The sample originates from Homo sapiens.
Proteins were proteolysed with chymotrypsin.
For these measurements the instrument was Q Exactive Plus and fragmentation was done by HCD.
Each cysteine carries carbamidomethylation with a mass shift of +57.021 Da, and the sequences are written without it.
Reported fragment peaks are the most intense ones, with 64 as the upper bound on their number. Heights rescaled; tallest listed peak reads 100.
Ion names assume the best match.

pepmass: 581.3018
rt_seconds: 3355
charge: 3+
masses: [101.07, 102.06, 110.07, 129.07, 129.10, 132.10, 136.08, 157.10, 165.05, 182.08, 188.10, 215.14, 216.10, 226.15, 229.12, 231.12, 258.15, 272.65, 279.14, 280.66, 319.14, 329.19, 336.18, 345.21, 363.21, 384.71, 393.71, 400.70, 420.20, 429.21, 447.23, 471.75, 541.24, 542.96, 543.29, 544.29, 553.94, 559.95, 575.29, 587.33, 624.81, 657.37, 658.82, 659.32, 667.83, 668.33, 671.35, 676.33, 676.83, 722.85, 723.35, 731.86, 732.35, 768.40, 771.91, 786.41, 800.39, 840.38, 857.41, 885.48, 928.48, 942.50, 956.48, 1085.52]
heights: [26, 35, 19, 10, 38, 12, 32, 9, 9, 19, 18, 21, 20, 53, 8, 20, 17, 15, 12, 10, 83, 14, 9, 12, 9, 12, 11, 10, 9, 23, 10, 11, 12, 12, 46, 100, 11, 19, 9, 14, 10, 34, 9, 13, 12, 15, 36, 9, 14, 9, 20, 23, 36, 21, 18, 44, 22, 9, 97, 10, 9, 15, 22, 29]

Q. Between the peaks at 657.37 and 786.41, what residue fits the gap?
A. A difference of 129.04 is observed; it matches glutamate (E), residue mass 129.04.

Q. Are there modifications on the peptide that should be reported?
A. No reportable modification.

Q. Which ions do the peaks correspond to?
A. 101.07: Imm-Q, 102.06: Imm-E, 110.07: Imm-H, 129.10: internal GV-CO, 136.08: Imm-Y, 157.10: internal GV, 182.08: y1, 226.15: internal PK, 229.12: internal VE, 272.65: y4++, 319.14: y2, 329.19: y5++, 336.18: b6++, 363.21: internal PKH, 384.71: y6-H2O++, 393.71: y6++, 400.70: b7++, 420.20: b8-H2O++, 429.21: b8++, 447.23: y3, 471.75: y8++, 542.96: y14+++, 543.29: b5, 544.29: y4, 575.29: parent-H2O+++, 657.37: y5, 671.35: b6, 768.40: y6-H2O, 771.91: b14-H2O++, 786.41: y6, 800.39: b7, 840.38: b8-NH3, 857.41: b8, 885.48: y7, 928.48: a9, 942.50: y8, 956.48: b9, 1085.52: b10

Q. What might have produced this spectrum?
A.
1) DTRGLQEGVELPKHY, probability 0.99